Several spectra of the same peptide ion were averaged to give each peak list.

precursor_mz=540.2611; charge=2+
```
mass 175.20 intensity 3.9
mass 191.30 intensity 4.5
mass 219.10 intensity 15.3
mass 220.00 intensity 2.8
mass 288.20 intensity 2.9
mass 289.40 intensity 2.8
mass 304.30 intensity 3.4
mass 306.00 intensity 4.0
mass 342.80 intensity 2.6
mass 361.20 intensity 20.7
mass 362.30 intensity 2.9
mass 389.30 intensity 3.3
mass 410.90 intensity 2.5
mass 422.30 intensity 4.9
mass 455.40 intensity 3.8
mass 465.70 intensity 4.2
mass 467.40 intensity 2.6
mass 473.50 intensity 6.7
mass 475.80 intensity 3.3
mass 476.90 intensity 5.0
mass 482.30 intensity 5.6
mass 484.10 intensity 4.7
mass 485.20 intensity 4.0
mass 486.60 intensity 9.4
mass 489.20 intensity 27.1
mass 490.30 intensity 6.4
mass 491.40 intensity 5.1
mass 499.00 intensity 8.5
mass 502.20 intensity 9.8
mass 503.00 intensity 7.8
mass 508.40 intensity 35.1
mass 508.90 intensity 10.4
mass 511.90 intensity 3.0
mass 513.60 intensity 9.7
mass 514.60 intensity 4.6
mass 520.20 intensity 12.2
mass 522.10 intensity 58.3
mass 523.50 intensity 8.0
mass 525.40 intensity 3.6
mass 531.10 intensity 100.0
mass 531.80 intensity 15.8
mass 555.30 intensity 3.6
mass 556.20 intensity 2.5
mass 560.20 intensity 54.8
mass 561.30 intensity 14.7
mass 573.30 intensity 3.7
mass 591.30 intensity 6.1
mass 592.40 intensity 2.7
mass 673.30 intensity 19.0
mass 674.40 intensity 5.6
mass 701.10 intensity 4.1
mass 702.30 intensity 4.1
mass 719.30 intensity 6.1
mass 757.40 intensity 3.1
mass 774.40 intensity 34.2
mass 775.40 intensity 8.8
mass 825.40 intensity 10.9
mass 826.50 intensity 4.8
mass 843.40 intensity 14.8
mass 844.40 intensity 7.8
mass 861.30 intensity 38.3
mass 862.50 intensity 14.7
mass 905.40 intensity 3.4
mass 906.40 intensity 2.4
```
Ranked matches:
1. M[+15.9949]ASTLAQGER | 99%
Modifications: oxidation on M1; Elemental formula: C42H74N14O17S; Cleavages seen: 7 of 9; Protein's organism: Escherichia coli; Order not fixed by the main ion series: M1-A2, G8-E9
Peak assignments: 175.20 = y(1) | 219.10 = b(2) | 306.00 = b(3) | 361.20 = y(3) | 362.30 = y(3) isotope | 489.20 = y(4) | 490.30 = y(4) isotope | 502.20 = b(5)-H2O | 520.20 = b(5) | 531.10 = parent-H2O++ | 560.20 = y(5) | 561.30 = y(5) isotope | 573.30 = b(6)-H2O | 591.30 = b(6) | 592.40 = b(6) isotope | 673.30 = y(6) | 674.40 = y(6) isotope | 719.30 = b(7) | 757.40 = y(7)-NH3 | 774.40 = y(7) | 775.40 = y(7) isotope | 843.40 = y(8)-H2O | 861.30 = y(8) | 905.40 = b(9) | 906.40 = b(9) isotope

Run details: The sample was taken from Escherichia coli. The experiment used CID for fragmentation. The fragment scans are low resolution (about ±0.5 m/z).